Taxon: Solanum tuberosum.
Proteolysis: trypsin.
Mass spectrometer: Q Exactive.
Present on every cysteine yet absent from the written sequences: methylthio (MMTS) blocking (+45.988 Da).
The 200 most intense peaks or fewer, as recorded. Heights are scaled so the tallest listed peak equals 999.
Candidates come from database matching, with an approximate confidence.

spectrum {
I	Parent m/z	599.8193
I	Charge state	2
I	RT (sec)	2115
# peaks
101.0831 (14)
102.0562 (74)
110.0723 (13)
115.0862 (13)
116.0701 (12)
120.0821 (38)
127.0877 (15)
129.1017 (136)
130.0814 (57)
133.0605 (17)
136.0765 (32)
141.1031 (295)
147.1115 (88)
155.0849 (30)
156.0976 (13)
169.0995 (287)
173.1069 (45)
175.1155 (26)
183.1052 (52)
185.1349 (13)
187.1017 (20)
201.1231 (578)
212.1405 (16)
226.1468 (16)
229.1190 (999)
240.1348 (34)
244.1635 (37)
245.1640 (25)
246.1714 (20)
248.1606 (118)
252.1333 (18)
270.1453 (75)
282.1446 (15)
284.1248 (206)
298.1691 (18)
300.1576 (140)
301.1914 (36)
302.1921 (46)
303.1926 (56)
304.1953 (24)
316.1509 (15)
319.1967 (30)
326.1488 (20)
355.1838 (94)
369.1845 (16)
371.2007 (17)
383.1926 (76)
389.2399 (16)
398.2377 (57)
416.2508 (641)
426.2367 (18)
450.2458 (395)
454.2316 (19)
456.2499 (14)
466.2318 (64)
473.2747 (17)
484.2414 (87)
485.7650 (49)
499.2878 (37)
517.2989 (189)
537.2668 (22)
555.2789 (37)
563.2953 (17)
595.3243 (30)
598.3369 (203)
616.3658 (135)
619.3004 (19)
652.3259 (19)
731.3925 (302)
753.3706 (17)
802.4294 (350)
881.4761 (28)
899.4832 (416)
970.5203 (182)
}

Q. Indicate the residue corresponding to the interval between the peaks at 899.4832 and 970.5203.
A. The spacing of 71.0371 matches alanine (A), whose residue mass is 71.0371.

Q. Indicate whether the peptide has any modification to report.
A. The answer is no.

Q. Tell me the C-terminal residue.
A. That is lysine (K).

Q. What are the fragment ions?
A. 102.06: imm(E) | 129.10: y1-H2O | 147.11: y1 | 201.12: a2 | 229.12: b2 | 240.13: internal APA | 248.16: y2 | 252.13: internal TPA-H2O | 270.15: internal TPA | 282.14: b3-H2O | 284.12: internal PAD | 300.16: b3 | 316.15: internal DVT | 319.20: y3 | 383.19: internal PADV | 398.24: y4-H2O | 416.25: y4 | 450.25: y9^2 | 484.24: internal PADVT | 485.77: y10^2 | 499.29: y5-H2O | 517.30: y5 | 616.37: y6 | 731.39: y7 | 802.43: y8 | 881.48: y9-H2O | 899.48: y9 | 970.52: y10

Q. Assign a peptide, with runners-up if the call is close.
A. VEAPADVTPATK (99%)